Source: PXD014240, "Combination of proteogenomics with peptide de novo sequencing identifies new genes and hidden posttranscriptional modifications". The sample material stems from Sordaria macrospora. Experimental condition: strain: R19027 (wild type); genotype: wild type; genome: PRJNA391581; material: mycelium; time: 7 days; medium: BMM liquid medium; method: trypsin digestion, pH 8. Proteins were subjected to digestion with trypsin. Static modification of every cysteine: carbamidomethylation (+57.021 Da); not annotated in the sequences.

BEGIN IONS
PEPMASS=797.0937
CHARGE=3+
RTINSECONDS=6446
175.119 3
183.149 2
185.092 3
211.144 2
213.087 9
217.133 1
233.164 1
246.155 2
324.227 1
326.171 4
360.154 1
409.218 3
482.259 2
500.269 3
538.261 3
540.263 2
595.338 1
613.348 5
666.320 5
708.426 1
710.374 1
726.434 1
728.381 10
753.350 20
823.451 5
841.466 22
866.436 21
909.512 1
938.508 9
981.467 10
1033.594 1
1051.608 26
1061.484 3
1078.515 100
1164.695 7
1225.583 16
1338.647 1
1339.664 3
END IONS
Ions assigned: [(1078.52, "y9"), (1051.61, "b10"), (841.47, "b8"), (866.44, "y7"), (753.35, "y6"), (1225.58, "y10"), (981.47, "y8"), (213.09, "int(DP)"), (938.51, "b9"), (1164.70, "b11"), (613.35, "b6"), (823.45, "b8-18"), (666.32, "y5"), (326.17, "int(LDP)"), (409.22, "y3"), (538.26, "y4"), (185.09, "int(PS)"), (175.12, "y1"), (1061.48, "y9-17"), (500.27, "b5"), (482.26, "b5-18"), (211.14, "b2"), (183.15, "a2"), (246.16, "y2"), (360.15, "int(FPD)"), (708.43, "b7-18"), (1033.59, "b10-18"), (726.43, "b7"), (595.34, "b6-18"), (324.23, "int(PLL)")]
Possible identities:
- LPSTTLLDPLLFPDLSQEYAR (confidence 99%)
Calculated mass: 2388.2577 Da
Precursor mass error: +0.7 ppm
Share of listed intensity explained: 93%
Source protein: Uncharacterized protein (SMACR_04622, A0A8S9A5V8)
Location: 268-288
Protein's organism: Sordaria macrospora